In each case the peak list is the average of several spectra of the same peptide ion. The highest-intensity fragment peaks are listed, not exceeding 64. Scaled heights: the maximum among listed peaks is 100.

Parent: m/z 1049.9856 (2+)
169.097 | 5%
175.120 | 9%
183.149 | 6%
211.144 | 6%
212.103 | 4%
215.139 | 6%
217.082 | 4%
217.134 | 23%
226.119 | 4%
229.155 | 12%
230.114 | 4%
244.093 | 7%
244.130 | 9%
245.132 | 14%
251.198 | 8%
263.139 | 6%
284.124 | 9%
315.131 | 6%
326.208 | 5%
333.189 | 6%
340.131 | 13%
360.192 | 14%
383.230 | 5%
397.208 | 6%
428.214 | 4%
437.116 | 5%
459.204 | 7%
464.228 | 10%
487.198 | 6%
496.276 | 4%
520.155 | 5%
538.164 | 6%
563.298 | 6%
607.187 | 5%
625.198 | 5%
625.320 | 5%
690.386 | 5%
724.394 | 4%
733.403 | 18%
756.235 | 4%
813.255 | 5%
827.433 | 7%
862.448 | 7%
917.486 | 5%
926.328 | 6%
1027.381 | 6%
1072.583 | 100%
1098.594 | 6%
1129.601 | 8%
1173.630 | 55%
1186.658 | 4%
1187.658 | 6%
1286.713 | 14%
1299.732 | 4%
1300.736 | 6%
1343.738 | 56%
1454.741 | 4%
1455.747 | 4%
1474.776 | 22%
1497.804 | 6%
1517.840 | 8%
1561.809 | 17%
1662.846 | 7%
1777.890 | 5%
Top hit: C[Cysteinyl]VDTSMGLTPLEGLVMGTR - 0.99
Mods: cysteinylation on C1 | Chemical formula: C85H147N23O30S4 | Calculated mass: 2097.9567 Da | Taxon: Escherichia coli
Labelled peaks: 1072.583 is y10, 1343.738 is y13, 1173.630 is y11, 1474.776 is y14, 733.403 is y7, 1561.809 is y15, 1286.713 is y12, 464.228 is y4, 175.120 is y1, 862.448 is y8, 1662.846 is y16, 333.189 is y3, 563.298 is y5, 215.139 is int. LT, 1027.381 is b9, 211.144 is int. PL, 183.149 is int. PL-28, 397.208 is int. PLEG, 538.164 is b4, 437.116 is b3, 1777.890 is y17, 607.187 is b5-18, 520.155 is b4-18, 625.198 is b5, 813.255 is b7, 756.235 is b6, 217.082 is int. DT

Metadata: The sample derives from Escherichia coli. Fragment ions were generated by HCD.